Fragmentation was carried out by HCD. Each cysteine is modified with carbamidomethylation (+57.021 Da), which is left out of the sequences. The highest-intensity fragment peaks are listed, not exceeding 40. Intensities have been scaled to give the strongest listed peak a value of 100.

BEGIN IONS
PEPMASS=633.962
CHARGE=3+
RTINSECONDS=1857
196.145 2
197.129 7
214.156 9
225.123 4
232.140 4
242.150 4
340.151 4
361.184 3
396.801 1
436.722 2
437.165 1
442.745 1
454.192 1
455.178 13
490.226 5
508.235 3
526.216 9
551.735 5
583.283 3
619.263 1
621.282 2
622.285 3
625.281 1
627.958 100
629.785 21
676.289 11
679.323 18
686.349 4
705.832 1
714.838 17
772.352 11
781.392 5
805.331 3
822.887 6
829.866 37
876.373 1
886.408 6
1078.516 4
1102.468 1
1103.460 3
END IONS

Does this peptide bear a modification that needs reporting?
The answer is no.

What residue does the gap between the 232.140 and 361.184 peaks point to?
The gap is 129.044, which matches glutamate (E), residue mass 129.043.

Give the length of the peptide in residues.
It contains 17 residues.

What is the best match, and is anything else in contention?
QLDDAVRPEAEGEEEGR
Estimated probability: 0.99

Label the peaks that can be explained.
{"y2": 232.140, "y3": 361.184, "y4": 490.226, "y5": 619.263, "y6": 676.289, "y7": 805.331, "y8": 876.373, "y10": 1102.468, "y10(2+)": 551.735, "y11(2+)": 629.785, "y12(2+)": 679.323, "y13(2+)": 714.838, "y14(2+)": 772.352, "y15(2+)": 829.866, "y16(2+)": 886.408, "b2": 242.150, "b13(2+)": 705.832, "b2-NH3": 225.123, "b3-NH3": 340.151, "b4-H2O": 454.192, "b4-NH3": 455.178, "b5-NH3": 526.216, "b6-NH3": 625.281, "b7-NH3": 781.392, "b10-NH3": 1078.516, "a2": 214.156, "p-H2O(3+)": 627.958}

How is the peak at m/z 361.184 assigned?
The ion y3 gives the peak at m/z 361.184; it corresponds to the last 3 residues (EGR), charge 1+.